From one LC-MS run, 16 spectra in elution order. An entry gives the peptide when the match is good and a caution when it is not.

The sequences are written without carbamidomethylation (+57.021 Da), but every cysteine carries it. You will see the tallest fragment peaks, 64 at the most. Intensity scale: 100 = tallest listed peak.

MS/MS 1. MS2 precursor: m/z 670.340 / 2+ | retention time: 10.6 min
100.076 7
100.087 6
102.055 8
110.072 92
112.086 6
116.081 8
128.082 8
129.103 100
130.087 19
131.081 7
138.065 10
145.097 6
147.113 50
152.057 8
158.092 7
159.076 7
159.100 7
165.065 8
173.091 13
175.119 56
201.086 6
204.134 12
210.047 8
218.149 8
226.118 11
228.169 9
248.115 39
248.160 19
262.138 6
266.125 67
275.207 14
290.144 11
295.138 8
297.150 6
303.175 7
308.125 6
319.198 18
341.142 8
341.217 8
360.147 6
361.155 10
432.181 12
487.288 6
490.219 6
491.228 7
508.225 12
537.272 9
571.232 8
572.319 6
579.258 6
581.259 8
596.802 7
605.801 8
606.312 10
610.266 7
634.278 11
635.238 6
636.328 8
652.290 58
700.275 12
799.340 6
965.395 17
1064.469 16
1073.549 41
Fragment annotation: 147.113 y1 +K, 275.207 y2 +K, 1073.549 y9, 537.272 y9^2+, 605.801 y10^2+ +H, 266.125 b3 +GAH, 491.228 b5 +PQ, 965.395 b9, 1064.469 b10 +V, 129.103 y1-H2O, 130.087 y1-NH3, 596.802 y10-H2O^2+, 248.115 b3-H2O, 341.142 int. PQD, 571.232 int. PQDTE, 700.275 int. PQDTEE, 102.055 E immonium, 110.072 H immonium
Ranking:
1. GAHPQDTEEVKK picked at isotope +1 (confident)
Share of listed intensity explained: 52%
Neutral mass: 1338.665 Da (M+1 peak)

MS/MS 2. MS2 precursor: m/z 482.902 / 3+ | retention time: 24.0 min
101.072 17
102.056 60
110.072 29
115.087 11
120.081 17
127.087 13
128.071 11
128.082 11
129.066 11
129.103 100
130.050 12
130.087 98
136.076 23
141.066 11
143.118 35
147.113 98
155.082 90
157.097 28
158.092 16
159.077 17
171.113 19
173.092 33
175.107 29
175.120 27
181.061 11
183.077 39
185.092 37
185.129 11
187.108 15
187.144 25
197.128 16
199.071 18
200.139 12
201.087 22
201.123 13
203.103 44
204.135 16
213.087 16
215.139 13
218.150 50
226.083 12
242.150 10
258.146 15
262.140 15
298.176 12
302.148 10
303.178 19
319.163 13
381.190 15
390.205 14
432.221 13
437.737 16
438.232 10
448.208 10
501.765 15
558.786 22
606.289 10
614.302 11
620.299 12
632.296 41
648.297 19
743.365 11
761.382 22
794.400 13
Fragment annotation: 147.113 y1 +K, 218.150 y2 +A, 761.382 y6, 381.190 y6^2+, 437.737 y7^2+ +L, 501.765 y8^2+ +Q, 558.786 y9^2+ +N, 201.087 b2 +EA, 129.103 y1-H2O, 130.087 y1-NH3, 200.139 y2-H2O, 201.123 y2-NH3, 743.365 y6-H2O, 614.302 y10-H2O^2+, 183.077 b2-H2O, 102.056 a1, 173.092 a2, 101.072 Q immonium
Ranking:
1. EAENQLREEEAK picked at isotope +1 (confident)
Share of listed intensity explained: 43%
Neutral mass: 1445.684 Da (M+1 peak)

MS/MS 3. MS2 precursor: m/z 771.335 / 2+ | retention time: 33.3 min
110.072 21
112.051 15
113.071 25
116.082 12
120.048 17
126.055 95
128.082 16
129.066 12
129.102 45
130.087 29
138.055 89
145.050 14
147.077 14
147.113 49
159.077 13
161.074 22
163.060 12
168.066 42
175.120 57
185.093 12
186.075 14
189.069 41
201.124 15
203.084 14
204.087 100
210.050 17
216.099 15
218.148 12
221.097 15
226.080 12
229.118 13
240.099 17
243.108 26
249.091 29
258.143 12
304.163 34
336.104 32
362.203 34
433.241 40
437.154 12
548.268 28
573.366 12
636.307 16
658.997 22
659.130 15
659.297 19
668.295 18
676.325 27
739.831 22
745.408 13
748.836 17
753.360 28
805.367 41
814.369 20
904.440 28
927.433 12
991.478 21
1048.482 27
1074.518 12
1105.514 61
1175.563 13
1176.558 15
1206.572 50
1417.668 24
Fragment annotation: 147.113 y1 +K, 362.203 y3 +SQ, 433.241 y4 +A, 548.268 y5 +D, 676.325 y6 +Q, 805.367 y7 +E, 904.440 y8 +V, 991.478 y9 +S, 1048.482 y10 +G, 1105.514 y11 +G, 189.069 b2 +GM, 336.104 b3 +M(+15.99), 437.154 b4 +T, 129.102 y1-H2O, 130.087 y1-NH3, 258.143 y2-NH3, 659.297 y6-NH3, 668.295 y13-H2O^2+, 161.074 a2, 216.099 int. TGG
Ranking:
1. GMM(+15.99)TGGSVEQDASQK (confident)
Share of listed intensity explained: 36%
Neutral mass: 1540.655 Da

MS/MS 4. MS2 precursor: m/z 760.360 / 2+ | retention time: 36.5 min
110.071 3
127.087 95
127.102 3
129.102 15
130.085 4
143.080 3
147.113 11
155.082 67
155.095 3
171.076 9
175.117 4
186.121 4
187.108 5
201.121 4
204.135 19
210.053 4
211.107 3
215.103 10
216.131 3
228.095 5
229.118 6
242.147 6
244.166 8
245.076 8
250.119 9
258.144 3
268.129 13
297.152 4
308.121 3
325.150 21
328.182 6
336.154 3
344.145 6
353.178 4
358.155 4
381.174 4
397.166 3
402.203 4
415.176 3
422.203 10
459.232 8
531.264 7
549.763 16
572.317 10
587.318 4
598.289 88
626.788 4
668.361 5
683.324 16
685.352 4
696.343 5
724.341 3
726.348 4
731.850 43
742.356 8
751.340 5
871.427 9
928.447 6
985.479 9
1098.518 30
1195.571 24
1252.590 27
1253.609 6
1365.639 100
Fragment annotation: 175.117 y1 +R, 459.232 y5, 572.317 y6 +L, 871.427 y9 +P(+15.99)GE, 928.447 y10 +G, 985.479 y11 +G, 1098.518 y12 +P(+15.99), 549.763 y12^2+, 1195.571 y13 +P, 598.289 y13^2+, 1252.590 y14 +G, 1365.639 y15 +P(+15.99), 683.324 y15^2+, 731.850 y16^2+ +P, 155.082 b2 +GP, 268.129 b3 +P(+15.99), 325.150 b4 +G, 422.203 b5 +P, 250.119 b3-H2O, 127.087 a2, 143.080 int. P(+15.99)G-CO, 171.076 int. P(+15.99)G, 211.107 int. PP(+15.99), 381.174 int. P(+15.99)GPP(+15.99)
Ranking:
1. GPP(+15.99)GPP(+15.99)GGP(+15.99)GELGGP(+15.99)GR (leaning)
Neutral mass: 1518.705 Da

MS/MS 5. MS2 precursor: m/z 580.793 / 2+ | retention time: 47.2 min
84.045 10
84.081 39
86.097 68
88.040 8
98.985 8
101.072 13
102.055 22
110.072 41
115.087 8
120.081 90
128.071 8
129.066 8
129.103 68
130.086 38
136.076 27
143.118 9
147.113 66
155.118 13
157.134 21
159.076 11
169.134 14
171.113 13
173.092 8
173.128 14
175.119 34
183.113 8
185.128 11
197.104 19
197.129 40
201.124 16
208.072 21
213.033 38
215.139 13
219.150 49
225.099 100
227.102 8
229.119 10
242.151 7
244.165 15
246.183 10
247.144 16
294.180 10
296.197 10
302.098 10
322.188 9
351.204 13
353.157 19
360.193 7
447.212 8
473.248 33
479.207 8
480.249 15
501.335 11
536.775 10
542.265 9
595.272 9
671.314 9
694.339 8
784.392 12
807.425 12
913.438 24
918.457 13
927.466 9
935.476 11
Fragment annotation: 147.113 y1 +K, 294.180 y2 +F, 351.204 y3 +G, 480.249 y4 +E, 595.272 y5 +D, 694.339 y6 +V, 807.425 y7 +L, 935.476 y8 +Q, 536.775 y9^2+ +H, 225.099 b2 +SH, 353.157 b3 +Q, 129.103 y1-H2O, 130.086 y1-NH3, 918.457 y8-NH3, 197.104 a2, 242.151 int. QL, 302.098 int. DEG, 84.045 E-H2O immonium, 84.081 K-NH3 immonium, 86.097 L/I immonium, 88.040 D immonium, 101.072 Q immonium, 102.055 E immonium, 110.072 H immonium, 120.081 F immonium
Ranking:
1. SHQLVDEGFK picked at isotope +1 (confident)
Share of listed intensity explained: 55%
Neutral mass: 1159.571 Da (M+1 peak)

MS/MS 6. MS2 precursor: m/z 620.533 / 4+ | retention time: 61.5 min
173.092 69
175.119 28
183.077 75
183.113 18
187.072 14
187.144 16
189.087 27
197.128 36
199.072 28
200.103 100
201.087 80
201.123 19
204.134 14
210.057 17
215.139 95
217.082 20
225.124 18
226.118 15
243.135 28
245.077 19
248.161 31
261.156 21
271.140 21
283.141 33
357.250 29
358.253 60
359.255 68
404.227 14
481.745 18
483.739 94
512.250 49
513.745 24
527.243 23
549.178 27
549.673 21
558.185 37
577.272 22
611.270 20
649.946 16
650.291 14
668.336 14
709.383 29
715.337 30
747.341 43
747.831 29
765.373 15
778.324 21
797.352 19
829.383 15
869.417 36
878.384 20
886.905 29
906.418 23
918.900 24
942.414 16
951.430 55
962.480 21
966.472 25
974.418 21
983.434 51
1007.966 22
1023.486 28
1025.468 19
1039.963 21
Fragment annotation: 513.745 y7^2+, 747.341 y11^2+, 918.900 y14^2+ +DEV, 983.434 y15^2+ +E, 1039.963 y16^2+ +I, 200.103 b2 +AQ, 271.140 b3 +A, 962.480 y7-CH4SO, 481.745 y7-CH4SO^2+, 715.337 y11-CH4SO^2+, 886.905 y14-CH4SO^2+, 951.430 y15-CH4SO^2+, 974.418 y15-H2O^2+, 1007.966 y16-CH4SO^2+, 183.077 b2-NH3
Ranking:
1. AQAEIEDEVHQSDHM(+15.99)REFYK picked at isotope +1 (fairly confident)
Share of listed intensity explained: 28%
Neutral mass: 2478.103 Da (M+1 peak)

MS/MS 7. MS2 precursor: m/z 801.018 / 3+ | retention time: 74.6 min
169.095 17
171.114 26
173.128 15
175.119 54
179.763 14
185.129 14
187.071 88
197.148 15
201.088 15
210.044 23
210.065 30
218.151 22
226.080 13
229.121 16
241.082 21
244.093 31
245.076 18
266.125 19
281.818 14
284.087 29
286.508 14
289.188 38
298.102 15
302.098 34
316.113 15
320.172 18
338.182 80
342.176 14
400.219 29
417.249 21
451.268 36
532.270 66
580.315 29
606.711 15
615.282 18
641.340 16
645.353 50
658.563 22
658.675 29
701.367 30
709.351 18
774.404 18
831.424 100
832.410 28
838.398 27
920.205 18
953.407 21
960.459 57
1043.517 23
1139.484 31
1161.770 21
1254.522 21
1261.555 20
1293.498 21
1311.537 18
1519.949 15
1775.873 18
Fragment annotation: 218.151 y2 +AK, 289.188 y3 +A, 417.249 y4 +Q, 532.270 y5 +D, 645.353 y6 +I, 774.404 y7 +E, 831.424 y8 +G, 960.459 y9 +E, 1261.555 y12 +DGE, 338.182 b3 +SIH, 451.268 b4 +I, 580.315 b5 +E, 709.351 b6 +E, 838.398 b7 +E, 953.407 b8 +D, 1139.484 b10 +GE, 1254.522 b11 +D, 1311.537 b12 +G, 400.219 y4-NH3, 320.172 b3-H2O, 173.128 a2, 187.071 int. GE, 229.121 int. ID, 244.093 int. DQ, 245.076 int. ED, 284.087 int. EDG-H2O, 298.102 int. GEE-H2O, 302.098 int. EDG, 316.113 int. GEE
Ranking:
1. SIHIEEEDGEDGEEGEIDQAAK picked at isotope +1 (confident)
Share of listed intensity explained: 63%
Neutral mass: 2400.032 Da (M+1 peak)

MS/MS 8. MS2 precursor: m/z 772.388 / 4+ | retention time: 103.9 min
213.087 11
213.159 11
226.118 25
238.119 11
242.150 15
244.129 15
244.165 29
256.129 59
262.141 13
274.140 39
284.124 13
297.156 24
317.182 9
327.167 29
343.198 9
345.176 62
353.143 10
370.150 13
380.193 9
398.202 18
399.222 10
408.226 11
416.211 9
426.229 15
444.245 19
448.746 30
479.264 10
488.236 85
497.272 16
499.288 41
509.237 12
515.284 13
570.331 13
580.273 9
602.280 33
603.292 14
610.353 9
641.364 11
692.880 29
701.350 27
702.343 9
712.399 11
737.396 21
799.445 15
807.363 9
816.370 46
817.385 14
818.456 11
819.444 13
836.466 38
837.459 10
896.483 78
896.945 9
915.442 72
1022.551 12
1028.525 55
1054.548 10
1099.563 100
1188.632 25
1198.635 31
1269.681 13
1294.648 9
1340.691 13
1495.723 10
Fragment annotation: 244.165 y2 +PK, 499.288 y5 +PSA, 570.331 y6 +A, 641.364 y7 +A, 712.399 y8 +A, 799.445 y9 +S, 896.483 y10 +P, 448.746 y10^2+, 1054.548 y12 +SA, 1495.723 y17, 737.396 b7, 836.466 b8 +V, 1022.551 b9 +W, 1294.648 b28^2+, 818.456 b8-H2O, 819.444 b8-NH3, 226.118 int. APG, 238.119 int. SAP-H2O, 256.129 int. SAP, 284.124 int. APD, 297.156 int. APGA, 327.167 int. ASAP, 398.202 int. PSAAA, 509.237 int. PGAAPD
Ranking:
1. QVHTTGLVWN(+0.98)SAPGAAPDASASAPSAAAPSAPK (tentative)
2. QVHTTGLVWNSAPGAAPDASASAPSAAAPSAPK picked at isotope +1 (tentative)
Either deamidation, or the instrument picked a heavier isotope.
Neutral mass: 3085.523 Da

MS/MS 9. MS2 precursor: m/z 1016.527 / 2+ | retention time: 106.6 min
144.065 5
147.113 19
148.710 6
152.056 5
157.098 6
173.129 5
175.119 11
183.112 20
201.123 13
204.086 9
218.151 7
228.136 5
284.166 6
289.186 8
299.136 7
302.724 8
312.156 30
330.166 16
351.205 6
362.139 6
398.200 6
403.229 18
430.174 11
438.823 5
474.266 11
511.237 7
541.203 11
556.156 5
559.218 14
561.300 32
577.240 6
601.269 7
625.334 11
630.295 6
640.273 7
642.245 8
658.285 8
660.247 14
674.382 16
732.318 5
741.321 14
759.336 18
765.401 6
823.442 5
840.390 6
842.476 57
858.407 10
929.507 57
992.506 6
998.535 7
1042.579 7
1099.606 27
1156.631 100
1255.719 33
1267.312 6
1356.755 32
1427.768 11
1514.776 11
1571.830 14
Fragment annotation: 147.113 y1 +K, 218.151 y2 +A, 289.186 y3 +A, 403.229 y4 +N, 474.266 y5 +A, 561.300 y6 +S, 674.382 y7 +L, 842.476 y9 +PA, 929.507 y10 +S, 1042.579 y11 +I, 1099.606 y12 +G, 1156.631 y13 +G, 1255.719 y14 +V, 1356.755 y15 +T, 1427.768 y16 +A, 1571.830 y18 +GS, 201.123 b2 +VT, 330.166 b3 +E, 183.112 b2-H2O, 312.156 b3-H2O, 658.285 b7-H2O, 759.336 b8-H2O, 858.407 b9-H2O, 173.129 a2, 157.098 int. VG, 228.136 int. GGI, 362.139 int. TEM
Ranking:
1. VTEMGSATVGGISPALSANAAK (confident)
Share of listed intensity explained: 70%
Neutral mass: 2031.039 Da

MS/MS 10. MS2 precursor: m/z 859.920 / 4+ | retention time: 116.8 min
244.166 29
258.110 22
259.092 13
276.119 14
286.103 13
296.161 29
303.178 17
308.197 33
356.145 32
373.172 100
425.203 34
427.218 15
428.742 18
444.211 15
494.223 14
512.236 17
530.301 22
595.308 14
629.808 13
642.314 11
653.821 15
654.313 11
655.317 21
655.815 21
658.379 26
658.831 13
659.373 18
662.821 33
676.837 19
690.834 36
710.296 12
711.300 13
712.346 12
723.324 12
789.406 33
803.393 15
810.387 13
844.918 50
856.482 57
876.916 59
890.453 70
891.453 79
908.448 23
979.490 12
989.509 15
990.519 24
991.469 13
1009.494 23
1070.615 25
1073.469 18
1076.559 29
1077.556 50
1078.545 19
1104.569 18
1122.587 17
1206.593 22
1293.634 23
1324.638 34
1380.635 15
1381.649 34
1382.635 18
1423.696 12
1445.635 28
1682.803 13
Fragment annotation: 276.119 y2 +QE, 373.172 y3 +P, 444.211 y4 +A, 1445.635 y12, 723.324 y12^2+, 876.916 y15^2+ +PPI, 908.448 b8, 1009.494 b9 +T, 1122.587 b10 +I, 1324.638 b12 +SD, 662.821 b12^2+, 1423.696 b13 +V, 712.346 b13^2+, 1682.803 b16 +STA, 890.453 b17^2+ +P, 258.110 y2-H2O, 259.092 y2-NH3, 356.145 y3-NH3, 844.918 y15-CH4SO^2+, 1380.635 y25-NH3^2+, 512.236 b5-NH3, 991.469 b9-H2O, 1104.569 b10-H2O, 653.821 b12-H2O^2+, 654.313 b12-NH3^2+, 308.197 int. PPI, 427.218 int. IPDT
Ranking:
1. LTNAEEHLTISDVSTAPPIPDTM(+15.99)RQEQAPQE picked at isotope +2 (fairly confident)
2. LTNAEEHLTISDVSTAPPIP(+15.99)DTMRQEQAPQE picked at isotope +2 (doubtful)
The doubt is over which residue is modified.
Share of listed intensity explained: 45%
Neutral mass: 3435.651 Da (M+2 peak)

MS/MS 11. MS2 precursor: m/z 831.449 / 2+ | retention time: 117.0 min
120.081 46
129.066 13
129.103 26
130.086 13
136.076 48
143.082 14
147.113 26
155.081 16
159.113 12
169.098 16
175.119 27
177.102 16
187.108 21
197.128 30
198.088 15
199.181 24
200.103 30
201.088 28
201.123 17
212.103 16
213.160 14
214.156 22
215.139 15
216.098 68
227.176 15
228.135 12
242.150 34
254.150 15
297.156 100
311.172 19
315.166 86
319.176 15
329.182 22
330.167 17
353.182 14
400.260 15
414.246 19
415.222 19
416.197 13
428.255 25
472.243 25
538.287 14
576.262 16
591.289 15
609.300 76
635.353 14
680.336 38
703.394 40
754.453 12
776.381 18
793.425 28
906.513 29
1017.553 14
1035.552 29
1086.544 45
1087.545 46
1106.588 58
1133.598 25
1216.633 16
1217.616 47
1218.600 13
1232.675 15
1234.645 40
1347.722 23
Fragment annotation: 415.222 y4, 472.243 y5 +G, 609.300 y6 +H, 680.336 y7 +A, 793.425 y8 +I, 906.513 y9 +I, 1035.552 y10 +E, 1106.588 y11 +A, 1234.645 y12 +Q, 1347.722 y13 +I, 187.108 b2 +VS, 315.166 b3 +Q, 428.255 b4 +I, 201.088 y2-H2O, 591.289 y6-H2O, 1017.553 y10-H2O, 1216.633 y12-H2O, 1217.616 y12-NH3, 169.098 b2-H2O, 297.156 b3-H2O, 159.113 a2, 155.081 int. GP, 197.128 int. PV, 198.088 int. SQ-H2O, 199.181 int. II-CO, 200.103 int. QA, 214.156 int. QI-CO, 216.098 int. SQ, 227.176 int. II, 242.150 int. QI, 254.150 int. GPV, 311.172 int. SQI-H2O, 329.182 int. SQI
Ranking:
1. VSQIQAEIIAHGPVEA (confident)
Share of listed intensity explained: 62%
Neutral mass: 1660.883 Da

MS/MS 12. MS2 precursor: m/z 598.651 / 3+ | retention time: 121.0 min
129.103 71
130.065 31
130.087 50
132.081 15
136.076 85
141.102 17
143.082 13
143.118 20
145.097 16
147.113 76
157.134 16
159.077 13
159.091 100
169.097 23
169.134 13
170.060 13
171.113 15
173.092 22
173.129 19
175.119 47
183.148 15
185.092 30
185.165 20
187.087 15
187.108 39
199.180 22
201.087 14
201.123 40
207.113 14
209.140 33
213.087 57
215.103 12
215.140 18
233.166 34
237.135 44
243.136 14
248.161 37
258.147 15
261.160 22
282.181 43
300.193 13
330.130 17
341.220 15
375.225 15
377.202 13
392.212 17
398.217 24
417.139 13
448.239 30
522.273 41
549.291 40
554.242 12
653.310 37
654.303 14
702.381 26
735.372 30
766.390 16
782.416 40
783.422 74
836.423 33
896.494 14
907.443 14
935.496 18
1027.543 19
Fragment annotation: 147.113 y1 +K, 375.225 y3 +VE, 702.381 y7, 1027.543 y10 +PDI, 237.135 b2 +HV, 522.273 b5 +VAD, 653.310 b6 +M, 766.390 b7 +L, 129.103 y1-H2O, 130.087 y1-NH3, 258.147 y2-H2O, 209.140 a2
Ranking:
1. HVVADMLPDIGNGVVEK picked at isotope +1 (fairly confident)
Share of listed intensity explained: 25%
Neutral mass: 1792.931 Da (M+1 peak)

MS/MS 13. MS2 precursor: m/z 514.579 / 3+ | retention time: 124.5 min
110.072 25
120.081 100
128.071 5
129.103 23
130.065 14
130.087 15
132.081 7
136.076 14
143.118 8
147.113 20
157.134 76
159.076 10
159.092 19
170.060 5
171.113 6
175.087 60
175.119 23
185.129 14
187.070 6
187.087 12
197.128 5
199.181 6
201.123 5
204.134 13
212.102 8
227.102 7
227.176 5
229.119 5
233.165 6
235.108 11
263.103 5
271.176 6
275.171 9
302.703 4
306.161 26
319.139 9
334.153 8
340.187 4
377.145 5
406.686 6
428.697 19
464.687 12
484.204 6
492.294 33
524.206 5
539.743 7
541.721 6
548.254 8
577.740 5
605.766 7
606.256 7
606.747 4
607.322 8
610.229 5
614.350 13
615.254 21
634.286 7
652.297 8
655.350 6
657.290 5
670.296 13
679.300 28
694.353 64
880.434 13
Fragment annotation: 147.113 y1 +K, 204.134 y2 +G, 275.171 y3 +A, 614.350 y6 +PEL, 548.254 y10^2+, 605.766 y11^2+ +D, 679.300 y12^2+ +F, 185.129 b2 +AI, 129.103 y1-H2O, 130.087 y1-NH3, 539.743 y10-NH3^2+, 670.296 y12-H2O^2+, 157.134 a2, 340.187 int. PEL, 377.145 int. FDN, 120.081 F immonium
Ranking:
1. AIFDNITDPELAGK with a calcium ion in place of two protons (+37.947 Da) (unlocalised) (fairly confident)
Neutral mass: 1540.715 Da

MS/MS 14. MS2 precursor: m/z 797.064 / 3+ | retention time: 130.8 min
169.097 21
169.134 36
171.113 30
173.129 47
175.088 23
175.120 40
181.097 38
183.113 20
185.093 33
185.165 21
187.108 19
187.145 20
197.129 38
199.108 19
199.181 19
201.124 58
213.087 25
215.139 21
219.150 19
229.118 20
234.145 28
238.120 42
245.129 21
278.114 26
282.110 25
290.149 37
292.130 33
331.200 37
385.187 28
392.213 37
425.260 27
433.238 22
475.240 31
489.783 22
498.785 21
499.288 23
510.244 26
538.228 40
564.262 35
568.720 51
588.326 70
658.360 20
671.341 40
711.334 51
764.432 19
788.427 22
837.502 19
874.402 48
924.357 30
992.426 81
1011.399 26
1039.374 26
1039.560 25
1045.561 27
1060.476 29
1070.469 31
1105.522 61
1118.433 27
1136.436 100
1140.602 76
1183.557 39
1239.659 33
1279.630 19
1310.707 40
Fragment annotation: 175.120 y1 +R, 425.260 y3 +HL, 837.502 y7, 1039.560 y9 +SD, 1140.602 y10 +T, 1239.659 y11 +V, 1310.707 y12 +A, 788.427 y15-H2O^2+, 1060.476 b10-H2O
Ranking:
1. SDYQSVDPSVAVTSDEIAVHLR picked at isotope +1 (fairly confident)
Share of listed intensity explained: 14%
Neutral mass: 2388.170 Da (M+1 peak)

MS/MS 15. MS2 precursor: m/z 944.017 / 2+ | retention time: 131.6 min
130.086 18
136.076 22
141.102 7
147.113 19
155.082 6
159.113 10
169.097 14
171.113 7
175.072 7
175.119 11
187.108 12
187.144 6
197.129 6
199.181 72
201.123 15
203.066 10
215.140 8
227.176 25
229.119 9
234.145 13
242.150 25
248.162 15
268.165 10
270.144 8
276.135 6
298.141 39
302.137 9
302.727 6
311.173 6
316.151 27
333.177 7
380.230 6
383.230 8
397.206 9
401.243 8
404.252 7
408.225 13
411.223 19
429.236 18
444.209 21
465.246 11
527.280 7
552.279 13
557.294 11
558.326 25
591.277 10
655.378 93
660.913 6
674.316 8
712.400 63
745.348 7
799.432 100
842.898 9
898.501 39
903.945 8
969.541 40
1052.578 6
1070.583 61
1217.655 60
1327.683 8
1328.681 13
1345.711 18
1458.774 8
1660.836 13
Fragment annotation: 147.113 y1 +K, 248.162 y2 +T, 404.252 y4 +GV, 558.326 y6 +PG, 655.378 y7 +P, 712.400 y8 +G, 799.432 y9 +S, 898.501 y10 +V, 969.541 y11 +A, 1070.583 y12 +T, 1217.655 y13 +F, 1345.711 y14 +Q, 227.176 b2 +LI, 429.236 b4 +N(+0.98)S, 130.086 y1-NH3, 1052.578 y12-H2O, 527.280 y12-NH3^2+, 1328.681 y14-NH3, 411.223 b4-H2O, 199.181 a2, 401.243 a4, 155.082 int. GP, 159.113 int. VS-CO, 169.097 int. VS-H2O, 171.113 int. AV, 175.072 int. N(+0.98)S-CO, 187.108 int. VS, 201.123 int. SL, 203.066 int. N(+0.98)S, 229.119 int. IN(+0.98), 242.150 int. LQ, 276.135 int. QF, 298.141 int. IN(+0.98)S-H2O, 311.173 int. PGGV, 316.151 int. IN(+0.98)S, 408.225 int. PPGGV, 444.209 int. N(+0.98)SLQ
Ranking:
1. LIN(+0.98)SLQFTAVSGPPGGVTK (confident)
Share of listed intensity explained: 79%
Neutral mass: 1886.019 Da

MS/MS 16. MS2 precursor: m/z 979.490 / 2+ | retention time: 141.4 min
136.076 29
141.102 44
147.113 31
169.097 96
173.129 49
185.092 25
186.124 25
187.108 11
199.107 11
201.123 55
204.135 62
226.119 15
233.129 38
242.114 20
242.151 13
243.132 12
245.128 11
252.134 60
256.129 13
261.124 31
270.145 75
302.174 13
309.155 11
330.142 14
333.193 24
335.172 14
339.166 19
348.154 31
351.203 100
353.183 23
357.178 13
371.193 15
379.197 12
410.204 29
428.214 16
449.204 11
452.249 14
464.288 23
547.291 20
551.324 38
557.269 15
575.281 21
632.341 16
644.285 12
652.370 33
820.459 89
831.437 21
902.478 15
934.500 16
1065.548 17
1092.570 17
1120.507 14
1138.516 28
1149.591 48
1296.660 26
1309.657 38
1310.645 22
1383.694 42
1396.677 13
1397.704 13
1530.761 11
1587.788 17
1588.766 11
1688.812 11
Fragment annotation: 147.113 y1 +K, 333.193 y2 +W, 632.341 y5 +GEI, 831.437 y7 +AQ, 902.478 y8 +A, 1065.548 y9 +Y, 1309.657 y11 +PF, 201.123 b2 +TV, 302.174 b3 +T, 173.129 a2, 136.076 Y immonium
Ranking:
1. TVTPYSPFYAAQGEIWK (confident)
Share of listed intensity explained: 18%
Neutral mass: 1956.965 Da
Likely co-fragmented peptide: PATTGFSFGGTNPATSIFGK, charge 2, m/z 979.49; its peaks: 169.097 b2, 204.135 y2, 270.145 b3, 351.203 y3, 371.193 b4, 428.214 b5, 464.288 y4, 551.324 y5, 575.281 b6, 652.370 y6, 820.459 y8, 934.500 y9, 1092.570 y11, 1138.516 b12, 1149.591 y12, 1296.660 y13, 1383.694 y14, 1530.761 y15, 1587.788 y16

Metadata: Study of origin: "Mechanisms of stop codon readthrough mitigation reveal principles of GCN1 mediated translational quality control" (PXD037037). The study covers Caenorhabditis elegans and Homo sapiens. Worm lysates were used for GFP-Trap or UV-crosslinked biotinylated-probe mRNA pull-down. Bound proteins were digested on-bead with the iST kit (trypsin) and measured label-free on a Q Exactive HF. Protein digestion was performed with trypsin. Recorded with HCD fragmentation (instrument: Q Exactive HF).